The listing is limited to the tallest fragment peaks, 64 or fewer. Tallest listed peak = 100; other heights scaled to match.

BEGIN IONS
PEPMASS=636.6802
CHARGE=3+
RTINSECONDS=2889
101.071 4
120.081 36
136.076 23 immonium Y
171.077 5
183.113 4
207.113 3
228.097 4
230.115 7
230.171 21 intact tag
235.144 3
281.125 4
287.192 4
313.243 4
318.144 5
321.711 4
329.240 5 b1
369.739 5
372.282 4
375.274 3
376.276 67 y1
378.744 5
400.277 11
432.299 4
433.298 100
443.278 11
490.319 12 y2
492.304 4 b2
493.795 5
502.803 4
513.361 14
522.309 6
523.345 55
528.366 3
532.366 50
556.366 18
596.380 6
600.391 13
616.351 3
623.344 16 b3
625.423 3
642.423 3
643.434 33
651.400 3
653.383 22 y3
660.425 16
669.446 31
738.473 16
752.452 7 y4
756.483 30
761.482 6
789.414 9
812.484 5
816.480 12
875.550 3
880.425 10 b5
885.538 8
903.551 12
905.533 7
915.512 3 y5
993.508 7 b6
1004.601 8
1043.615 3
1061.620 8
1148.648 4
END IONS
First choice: (+229.16)-VYMPC(+57.02)LYVYNK(+229.16) (99%)
Molecular formula: C84[13C]8H140N16[15N]2O21S2
Calculated mass: 1907.0091 Da
Precursor mass error: +5.1 ppm
Matched intensity: 24%
Protein: Developmentally-regulated GTP-binding protein 2 (Drg2, A6HF46)
Protein positions: 237-247
Stretches of unproven order: P4-C5

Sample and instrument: Organism(s): Rattus norvegicus. Conditions of this sample: material: adenohypophysis; multiplexed conditions: negative control and GnRH (gonadorelin) treated. Proteins were cut into peptides with trypsin. Recorded with HCD fragmentation (instrument: Q Exactive HF).